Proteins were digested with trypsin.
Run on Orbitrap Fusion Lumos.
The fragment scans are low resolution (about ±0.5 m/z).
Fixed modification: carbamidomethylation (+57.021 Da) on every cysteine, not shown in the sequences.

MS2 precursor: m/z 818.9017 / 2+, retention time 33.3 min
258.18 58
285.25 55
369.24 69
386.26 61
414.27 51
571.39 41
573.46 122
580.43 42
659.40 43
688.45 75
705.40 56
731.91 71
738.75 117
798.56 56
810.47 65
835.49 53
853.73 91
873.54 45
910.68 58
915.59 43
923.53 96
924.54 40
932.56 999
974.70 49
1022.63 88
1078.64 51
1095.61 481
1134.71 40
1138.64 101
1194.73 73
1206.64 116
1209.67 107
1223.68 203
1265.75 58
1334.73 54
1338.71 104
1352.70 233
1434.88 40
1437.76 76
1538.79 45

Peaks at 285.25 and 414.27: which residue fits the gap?
gap=129.02; residue=glutamate (E); residue mass=129.04

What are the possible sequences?
#1 GVQEQYPFDVEAVR	0.99

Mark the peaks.
573.46 -> y5; 835.49 -> y7; 932.56 -> y8; 1095.61 -> y9; 1223.68 -> y10; 1352.70 -> y11; 285.25 -> b3; 414.27 -> b4; 705.40 -> b6; 915.59 -> y8-NH3; 1078.64 -> y9-NH3; 1206.64 -> y10-NH3; 1334.73 -> y11-H2O; 386.26 -> a4